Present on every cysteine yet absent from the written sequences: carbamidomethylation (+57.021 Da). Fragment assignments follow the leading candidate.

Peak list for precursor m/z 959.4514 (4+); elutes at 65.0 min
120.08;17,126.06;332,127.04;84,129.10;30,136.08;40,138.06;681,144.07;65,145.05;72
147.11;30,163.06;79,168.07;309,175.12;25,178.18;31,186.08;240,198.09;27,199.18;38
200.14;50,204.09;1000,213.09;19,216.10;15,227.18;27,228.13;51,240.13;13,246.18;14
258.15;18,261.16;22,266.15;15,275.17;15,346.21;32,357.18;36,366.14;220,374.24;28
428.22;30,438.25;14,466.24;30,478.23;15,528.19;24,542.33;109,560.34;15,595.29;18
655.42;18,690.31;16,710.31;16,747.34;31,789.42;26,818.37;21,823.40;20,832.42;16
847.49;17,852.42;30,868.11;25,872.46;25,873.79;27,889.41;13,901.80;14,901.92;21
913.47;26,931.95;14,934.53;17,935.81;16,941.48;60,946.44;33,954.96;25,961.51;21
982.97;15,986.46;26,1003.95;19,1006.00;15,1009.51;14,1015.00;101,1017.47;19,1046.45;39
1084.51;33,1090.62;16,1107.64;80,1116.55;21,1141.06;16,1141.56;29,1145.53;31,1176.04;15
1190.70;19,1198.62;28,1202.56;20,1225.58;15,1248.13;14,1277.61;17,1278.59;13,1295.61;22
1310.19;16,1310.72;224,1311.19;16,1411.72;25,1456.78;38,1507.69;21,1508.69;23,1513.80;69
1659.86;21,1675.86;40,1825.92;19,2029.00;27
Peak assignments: y1-H2O at 129.10; imm(Y) at 136.08; y1 at 147.11; y3 at 261.16; y4 at 374.24; y6-H2O at 542.33; y6 at 560.34; y7-H2O at 655.42; y9 at 847.49; b9 at 852.42; y10 at 934.53; b14-H2O at 1277.61; b14 at 1295.61; b16 at 1507.69; b16 M+1 at 1508.69
Candidate peptides:
1. ALEAAASHTPMGSAPDPPAPDSAYCSSSSSSSSLSVLGGK (low)
Measured neutral mass: 3833.776 Da

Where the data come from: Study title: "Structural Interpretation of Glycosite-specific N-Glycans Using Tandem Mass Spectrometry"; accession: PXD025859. The sample: organism: Mus musculus; material: brain; treatment: untreated; extract: MAX glycopeptide enrichment. The proteins had been digested by trypsin. Fragmentation: HCD; instrument: Orbitrap Fusion Lumos.